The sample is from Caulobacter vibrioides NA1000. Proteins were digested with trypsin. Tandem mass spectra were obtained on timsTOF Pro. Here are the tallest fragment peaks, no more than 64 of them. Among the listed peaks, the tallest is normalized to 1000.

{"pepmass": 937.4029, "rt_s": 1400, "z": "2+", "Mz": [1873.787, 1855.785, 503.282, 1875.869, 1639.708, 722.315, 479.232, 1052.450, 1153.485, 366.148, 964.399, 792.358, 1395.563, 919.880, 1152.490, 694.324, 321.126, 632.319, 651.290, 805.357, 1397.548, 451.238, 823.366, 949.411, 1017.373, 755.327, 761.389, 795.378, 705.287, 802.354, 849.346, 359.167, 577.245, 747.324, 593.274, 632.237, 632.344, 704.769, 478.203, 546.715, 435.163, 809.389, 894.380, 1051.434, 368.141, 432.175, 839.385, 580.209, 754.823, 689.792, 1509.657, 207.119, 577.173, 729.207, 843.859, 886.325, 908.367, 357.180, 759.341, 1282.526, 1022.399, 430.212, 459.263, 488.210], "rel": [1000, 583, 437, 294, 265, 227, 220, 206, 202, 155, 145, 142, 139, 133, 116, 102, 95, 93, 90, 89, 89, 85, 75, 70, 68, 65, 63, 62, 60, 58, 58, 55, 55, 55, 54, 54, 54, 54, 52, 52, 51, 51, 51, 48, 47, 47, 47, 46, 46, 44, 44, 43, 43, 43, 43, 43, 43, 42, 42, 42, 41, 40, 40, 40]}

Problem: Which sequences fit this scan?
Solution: {"AYMINETSGDC[+57.0215]EPTSAK": "99%"}

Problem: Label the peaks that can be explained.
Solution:
- 366.148: b3
- 432.175: int(NETS)
- 451.238: a4
- 479.232: b4
- 503.282: y5
- 593.274: b5
- 632.319: y6
- 694.324: a6
- 705.287: b6-NH3
- 722.315: b6
- 754.823: y14^2
- 755.327: y14^2+i
- 792.358: y7
- 805.357: b7-H2O
- 823.366: b7
- 949.411: b9-H2O
- 964.399: y9
- 1051.434: y10
- 1152.490: y11
- 1395.563: y13
- 1639.708: y15
- 1873.787: p